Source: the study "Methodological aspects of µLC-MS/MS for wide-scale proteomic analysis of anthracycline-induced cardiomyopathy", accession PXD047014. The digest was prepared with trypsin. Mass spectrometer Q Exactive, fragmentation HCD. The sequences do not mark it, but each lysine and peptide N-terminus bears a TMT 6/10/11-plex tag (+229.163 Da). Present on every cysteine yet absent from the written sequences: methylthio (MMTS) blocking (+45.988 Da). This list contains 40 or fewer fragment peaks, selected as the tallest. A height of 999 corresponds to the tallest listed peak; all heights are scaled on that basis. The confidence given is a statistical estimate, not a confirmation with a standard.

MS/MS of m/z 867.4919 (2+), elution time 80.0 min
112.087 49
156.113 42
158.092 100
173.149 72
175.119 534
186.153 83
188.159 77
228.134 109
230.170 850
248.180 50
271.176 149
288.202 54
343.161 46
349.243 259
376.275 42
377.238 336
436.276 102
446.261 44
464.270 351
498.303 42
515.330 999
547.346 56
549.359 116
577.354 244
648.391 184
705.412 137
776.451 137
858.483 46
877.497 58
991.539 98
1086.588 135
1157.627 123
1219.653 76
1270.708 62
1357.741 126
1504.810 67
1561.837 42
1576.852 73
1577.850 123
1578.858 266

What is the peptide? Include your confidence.
FSLAGATNLN(deam)GGLLR (99%)

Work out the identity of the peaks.
ion	m/z
y5+	515.330
intact tag	230.170
y1+	175.119
b2+	464.270
b1+	377.238
a1+	349.243
b3+	577.354
b4+	648.391
y2-NH3+	271.176
b5+	705.412
b6+	776.451
y11+	1086.588
y14+	1357.741
y12+	1157.627
a3+	549.359
internal-NL	228.134
a2+	436.276
y1-NH3+	158.092
b8+	991.539
b10+	1219.653
y13+	1270.708
b7+	877.497
y2+	288.202
immonium R-NH3	112.087
internal-NLN(deam)	343.161
p-H2O++	858.483
b2-H2O+	446.261
y5-NH3+	498.303

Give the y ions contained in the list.
y1, y2, y5, y11, y12, y13 and y14.

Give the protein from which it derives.
Inter-alpha-trypsin inhibitor heavy chain H1 (ITIH1, G1T0J6), residues 361 to 375 (other genes whose proteins hold it: 1).

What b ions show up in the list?
b1, b2, b3, b4, b5, b6, b7, b8 and b10.